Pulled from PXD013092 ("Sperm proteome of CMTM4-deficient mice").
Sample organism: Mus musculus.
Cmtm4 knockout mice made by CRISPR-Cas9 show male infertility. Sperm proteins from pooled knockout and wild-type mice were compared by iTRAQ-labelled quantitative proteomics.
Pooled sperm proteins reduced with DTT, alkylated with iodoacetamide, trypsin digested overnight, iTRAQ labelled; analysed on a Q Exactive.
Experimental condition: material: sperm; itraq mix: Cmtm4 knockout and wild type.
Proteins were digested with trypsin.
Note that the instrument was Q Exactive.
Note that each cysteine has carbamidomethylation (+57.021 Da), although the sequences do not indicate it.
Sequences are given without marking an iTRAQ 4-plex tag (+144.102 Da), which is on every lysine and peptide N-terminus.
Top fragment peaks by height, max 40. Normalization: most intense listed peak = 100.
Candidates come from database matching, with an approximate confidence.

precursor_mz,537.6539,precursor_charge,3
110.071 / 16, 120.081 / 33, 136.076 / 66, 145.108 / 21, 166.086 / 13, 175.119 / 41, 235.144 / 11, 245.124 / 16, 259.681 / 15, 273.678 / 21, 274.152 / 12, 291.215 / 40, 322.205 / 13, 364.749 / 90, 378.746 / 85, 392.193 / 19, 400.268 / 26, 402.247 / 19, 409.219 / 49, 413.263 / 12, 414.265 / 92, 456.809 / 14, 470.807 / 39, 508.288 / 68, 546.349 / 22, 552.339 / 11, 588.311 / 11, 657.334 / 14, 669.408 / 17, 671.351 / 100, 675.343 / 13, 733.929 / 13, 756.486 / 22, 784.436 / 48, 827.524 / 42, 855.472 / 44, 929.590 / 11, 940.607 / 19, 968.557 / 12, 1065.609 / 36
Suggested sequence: EKPLALYVFSR
Conf.: secure, 99%
Alternative assignments: none close
Elemental formula: C71[13C]6H123N17[15N]2O18
Calculated mass: 1609.9435 Da
Bond coverage: 9 of 10
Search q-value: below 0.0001
Order not fixed by the main ion series: F9-S10
Peak labels: 120.08 -> immonium F, 136.08 -> immonium Y, 145.11 -> whole tag, 175.12 -> y1, 245.12 -> y2-NH3, 273.68 -> b2++, 274.15 -> b1, 322.21 -> b3++, 378.75 -> b4++, 392.19 -> y3-NH3, 409.22 -> y3, 414.27 -> b5++, 470.81 -> b6++, 508.29 -> y4, 546.35 -> b2, 552.34 -> b7++, 669.41 -> y10++, 671.35 -> y5, 756.49 -> b4, 784.44 -> y6, 827.52 -> b5, 855.47 -> y7, 940.61 -> b6, 968.56 -> y8, 1065.61 -> y9